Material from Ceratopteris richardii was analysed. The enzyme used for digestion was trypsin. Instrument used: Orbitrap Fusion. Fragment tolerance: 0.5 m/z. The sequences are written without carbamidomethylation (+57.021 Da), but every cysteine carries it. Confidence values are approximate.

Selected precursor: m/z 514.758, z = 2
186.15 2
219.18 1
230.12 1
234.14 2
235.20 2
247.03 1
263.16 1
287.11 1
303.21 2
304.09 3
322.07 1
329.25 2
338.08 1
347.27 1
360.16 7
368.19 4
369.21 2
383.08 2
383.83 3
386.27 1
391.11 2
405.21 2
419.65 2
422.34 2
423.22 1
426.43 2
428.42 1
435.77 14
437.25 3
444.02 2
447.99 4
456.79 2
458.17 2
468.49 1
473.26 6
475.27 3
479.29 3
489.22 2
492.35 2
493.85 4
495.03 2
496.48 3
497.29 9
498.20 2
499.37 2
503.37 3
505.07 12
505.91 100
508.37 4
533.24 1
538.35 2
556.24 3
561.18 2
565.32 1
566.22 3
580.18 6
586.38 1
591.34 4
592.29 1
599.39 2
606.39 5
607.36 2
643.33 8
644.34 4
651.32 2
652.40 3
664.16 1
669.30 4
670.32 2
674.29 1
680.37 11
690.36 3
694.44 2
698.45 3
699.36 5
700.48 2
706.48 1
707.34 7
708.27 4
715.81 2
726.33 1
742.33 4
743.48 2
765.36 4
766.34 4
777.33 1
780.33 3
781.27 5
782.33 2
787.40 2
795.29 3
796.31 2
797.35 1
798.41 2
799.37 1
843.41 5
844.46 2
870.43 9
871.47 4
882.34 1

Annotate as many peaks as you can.
304.09: b3-H2O, 405.21: b4-H2O, 435.77: y7++, 475.27: y4, 505.91: precursor-H2O++, 606.39: y5, 607.36: y5 isotope, 690.36: y6-NH3, 707.34: y6, 708.27: y6 isotope, 795.29: b7, 796.31: b7 isotope, 870.43: y7, 871.47: y7 isotope

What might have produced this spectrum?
{"ASYTMQLSK": "almost certain"}

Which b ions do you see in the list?
b7.

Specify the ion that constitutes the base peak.
m/z 505.91 is labelled precursor-H2O++, which refers to the whole peptide after loss of water.

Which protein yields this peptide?
Elongation factor G, chloroplastic (KP509_04G106300, A0A8T2UVZ8), residues 753 to 761.